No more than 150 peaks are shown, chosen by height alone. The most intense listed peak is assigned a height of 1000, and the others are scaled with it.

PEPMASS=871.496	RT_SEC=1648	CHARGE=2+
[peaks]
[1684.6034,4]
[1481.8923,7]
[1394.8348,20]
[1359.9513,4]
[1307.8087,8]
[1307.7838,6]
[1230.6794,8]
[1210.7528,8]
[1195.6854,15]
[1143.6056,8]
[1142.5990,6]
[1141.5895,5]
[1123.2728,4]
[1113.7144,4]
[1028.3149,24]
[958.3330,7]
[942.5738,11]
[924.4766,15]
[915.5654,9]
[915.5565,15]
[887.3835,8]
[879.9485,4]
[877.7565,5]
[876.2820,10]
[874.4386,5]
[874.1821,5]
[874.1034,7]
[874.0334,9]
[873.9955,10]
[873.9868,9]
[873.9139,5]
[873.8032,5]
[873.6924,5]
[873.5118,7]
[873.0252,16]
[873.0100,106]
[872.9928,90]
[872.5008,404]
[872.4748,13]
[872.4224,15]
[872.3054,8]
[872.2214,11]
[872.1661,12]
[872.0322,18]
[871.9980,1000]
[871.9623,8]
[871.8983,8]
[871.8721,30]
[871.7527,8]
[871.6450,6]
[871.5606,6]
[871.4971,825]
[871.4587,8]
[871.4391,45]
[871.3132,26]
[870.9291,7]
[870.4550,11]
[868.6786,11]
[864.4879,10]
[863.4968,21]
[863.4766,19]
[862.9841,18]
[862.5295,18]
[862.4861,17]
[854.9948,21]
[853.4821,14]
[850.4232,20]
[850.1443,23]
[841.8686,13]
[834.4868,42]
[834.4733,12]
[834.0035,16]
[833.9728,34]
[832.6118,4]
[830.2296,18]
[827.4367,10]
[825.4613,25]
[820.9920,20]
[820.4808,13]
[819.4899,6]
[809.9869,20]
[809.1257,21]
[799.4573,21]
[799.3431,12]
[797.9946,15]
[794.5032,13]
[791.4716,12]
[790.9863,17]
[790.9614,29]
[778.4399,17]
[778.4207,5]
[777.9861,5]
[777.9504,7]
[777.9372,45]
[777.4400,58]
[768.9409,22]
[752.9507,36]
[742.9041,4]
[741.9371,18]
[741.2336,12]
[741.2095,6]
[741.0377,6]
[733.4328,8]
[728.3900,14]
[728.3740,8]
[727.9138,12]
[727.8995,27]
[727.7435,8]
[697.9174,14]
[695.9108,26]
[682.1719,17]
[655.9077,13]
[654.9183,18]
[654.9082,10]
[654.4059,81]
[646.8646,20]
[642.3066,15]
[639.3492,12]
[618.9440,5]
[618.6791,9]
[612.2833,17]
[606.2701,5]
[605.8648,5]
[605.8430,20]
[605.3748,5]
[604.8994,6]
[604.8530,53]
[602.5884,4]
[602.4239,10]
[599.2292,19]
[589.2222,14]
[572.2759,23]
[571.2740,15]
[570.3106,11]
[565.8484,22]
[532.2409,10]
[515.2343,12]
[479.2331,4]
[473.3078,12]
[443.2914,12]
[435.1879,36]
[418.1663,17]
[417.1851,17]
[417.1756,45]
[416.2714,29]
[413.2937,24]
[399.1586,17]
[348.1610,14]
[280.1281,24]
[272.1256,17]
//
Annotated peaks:
  871.4971 prec++
  654.4059 y13++
  777.4400 b15++
  417.1756 b4-H2O
  777.9372 b15++ isotope
  435.1879 b4
  833.9728 b16++
  727.8995 b14++
  825.4613 b16-NH3++
  1394.8348 y14
  862.9841 prec-H2O++ isotope
  272.1256 int. PSS
  862.4861 prec-H2O++
  348.1610 b3
  697.9174 y14++
  834.4733 b16++ isotope
  473.3078 y5
  532.2409 b5
  654.9082 y13++ isotope
  827.4367 b8
  915.5654 y9
  1143.6056 b11 2nd isotope
  728.3740 b7
  1307.8087 y13
  1210.7528 y12
  1481.8923 y15
  1142.5990 b11 isotope
  1141.5895 b11
  1113.7144 y11
Peptide: YPSSPPVVNTVKGKVLG
Estimated probability: 0.99
Chemical formula: C80H132N20O23
Backbone bonds with an ion: 12 of 16
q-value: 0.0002
Taxon: Mus musculus
Order taken from the database: Y1-P2, N9-V11, G13-K14

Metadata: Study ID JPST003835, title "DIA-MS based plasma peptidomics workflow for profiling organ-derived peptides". Sample species: Mus musculus. Recorded for this sample: material: liver; extract: endogenous peptide extract. Digestion protocol: none (no protease). Data were collected on timsTOF HT.